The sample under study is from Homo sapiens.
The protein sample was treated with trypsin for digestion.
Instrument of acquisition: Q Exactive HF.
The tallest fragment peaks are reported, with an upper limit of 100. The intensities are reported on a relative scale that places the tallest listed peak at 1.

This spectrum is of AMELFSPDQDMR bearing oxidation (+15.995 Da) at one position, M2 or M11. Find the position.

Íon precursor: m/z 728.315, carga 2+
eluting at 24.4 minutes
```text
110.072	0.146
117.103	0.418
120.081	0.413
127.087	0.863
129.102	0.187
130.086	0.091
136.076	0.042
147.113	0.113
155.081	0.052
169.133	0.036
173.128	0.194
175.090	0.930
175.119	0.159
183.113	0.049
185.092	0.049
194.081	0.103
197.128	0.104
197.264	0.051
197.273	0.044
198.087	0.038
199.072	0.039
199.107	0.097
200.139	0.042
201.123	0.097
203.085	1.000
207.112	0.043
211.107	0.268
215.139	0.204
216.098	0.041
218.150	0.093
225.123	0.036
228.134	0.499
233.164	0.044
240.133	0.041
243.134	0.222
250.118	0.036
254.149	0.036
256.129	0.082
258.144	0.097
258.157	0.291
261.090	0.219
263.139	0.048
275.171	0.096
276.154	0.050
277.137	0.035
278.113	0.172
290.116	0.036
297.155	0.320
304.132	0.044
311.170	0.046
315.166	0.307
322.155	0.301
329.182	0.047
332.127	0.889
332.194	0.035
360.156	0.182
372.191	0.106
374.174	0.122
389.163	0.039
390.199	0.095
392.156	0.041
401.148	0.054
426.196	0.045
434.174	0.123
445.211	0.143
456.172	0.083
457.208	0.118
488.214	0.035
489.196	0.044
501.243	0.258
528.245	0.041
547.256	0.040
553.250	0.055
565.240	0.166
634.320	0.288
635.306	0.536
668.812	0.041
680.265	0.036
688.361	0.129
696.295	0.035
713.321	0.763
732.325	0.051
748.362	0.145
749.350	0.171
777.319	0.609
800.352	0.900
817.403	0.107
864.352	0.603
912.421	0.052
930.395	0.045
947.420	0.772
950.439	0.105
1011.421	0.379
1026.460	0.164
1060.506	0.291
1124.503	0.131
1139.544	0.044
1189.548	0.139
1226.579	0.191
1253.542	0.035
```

The modification is placed on M11, which gives AMELFSPDQDM(ox)R. Agreement with b2+ at 203.085, b3+ at 332.127 and y6+ at 777.319 is found for M11 but not for M2.

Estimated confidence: 99%
What each peak is: 120.081 imm F; 175.090 a2+; 175.119 y1+; 203.085 b2+; 258.157 y2-CH4SO+; 304.132 a3+; 322.155 y2+; 332.127 b3+; 372.191 ELF-H2O internal; 374.174 MEL internal; 389.163 y6++; 390.199 ELF internal; 445.211 b4+; 456.172 PDQD internal; 501.243 y4-CH4SO+; 565.240 y4+; 680.265 y5+; 713.321 y6-CH4SO+; 777.319 y6+; 800.352 y7-CH4SO+; 864.352 y7+; 947.420 y8-CH4SO+; 1011.421 y8+; 1060.506 y9-CH4SO+; 1124.503 y9+; 1189.548 y10-CH4SO+; 1253.542 y10+